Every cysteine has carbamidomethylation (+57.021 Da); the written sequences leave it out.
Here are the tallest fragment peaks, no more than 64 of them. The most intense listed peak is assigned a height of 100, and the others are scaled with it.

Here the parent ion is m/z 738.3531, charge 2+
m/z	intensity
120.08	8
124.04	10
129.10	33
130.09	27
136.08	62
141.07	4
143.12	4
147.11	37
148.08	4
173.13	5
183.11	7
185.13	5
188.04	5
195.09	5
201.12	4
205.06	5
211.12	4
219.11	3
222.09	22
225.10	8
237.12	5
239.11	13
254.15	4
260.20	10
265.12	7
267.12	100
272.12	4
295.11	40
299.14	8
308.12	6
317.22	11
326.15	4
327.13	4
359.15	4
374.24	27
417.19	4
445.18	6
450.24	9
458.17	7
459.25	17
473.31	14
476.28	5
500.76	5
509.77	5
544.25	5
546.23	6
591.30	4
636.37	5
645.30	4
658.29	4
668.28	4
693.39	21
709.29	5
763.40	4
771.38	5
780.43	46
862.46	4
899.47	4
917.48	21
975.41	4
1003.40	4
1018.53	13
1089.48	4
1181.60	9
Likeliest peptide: MYYTHSGYVGGLK [almost certain, 99%]
Modified residues: none; Error: +0.1 ppm; Bond coverage: 11 of 12; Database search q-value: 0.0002; Protein: Large ribosomal subunit protein uL13 (rplM, Q73PE7); Species: Treponema denticola
Fragment annotation:
120.08	8	unknown
124.04	10	unknown
129.10	33	y(1)-H2O
130.09	27	y(1)-NH3
136.08	62	immonium Y
141.07	4	unknown
143.12	4	unknown
147.11	37	y(1)
148.08	4	unknown
173.13	5	unknown
183.11	7	unknown
185.13	5	unknown
188.04	5	unknown
195.09	5	unknown
201.12	4	unknown
205.06	5	unknown
211.12	4	internal-TH-CO
219.11	3	unknown
222.09	22	unknown
225.10	8	internal-HS
237.12	5	internal-YT-CO
239.11	13	internal-TH
254.15	4	unknown
260.20	10	y(2)
265.12	7	internal-YT
267.12	100	a(2)
272.12	4	unknown
295.11	40	b(2)
299.14	8	internal-YY-CO
308.12	6	internal-SGY
317.22	11	y(3)
326.15	4	internal-THS
327.13	4	internal-YY
359.15	4	unknown
374.24	27	y(4)
417.19	4	unknown
445.18	6	internal-HSGY
450.24	9	y(9)-H2O^2+
458.17	7	b(3)
459.25	17	y(9)^2+
473.31	14	y(5)
476.28	5	unknown
500.76	5	y(10)-H2O^2+
509.77	5	y(10)^2+
544.25	5	unknown
546.23	6	unknown
591.30	4	y(11)^2+
636.37	5	y(6)
645.30	4	unknown
658.29	4	unknown
668.28	4	unknown
693.39	21	y(7)
709.29	5	unknown
763.40	4	y(8)-NH3
771.38	5	unknown
780.43	46	y(8)
862.46	4	unknown
899.47	4	y(9)-H2O
917.48	21	y(9)
975.41	4	a(8)
1003.40	4	b(8)
1018.53	13	y(10)
1089.48	4	unknown
1181.60	9	y(11)

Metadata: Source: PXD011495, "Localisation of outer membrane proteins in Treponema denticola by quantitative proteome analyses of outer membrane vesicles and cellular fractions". Derived from Treponema denticola ATCC 35405. The proteins underwent trypsin digestion. Recorded on Q Exactive.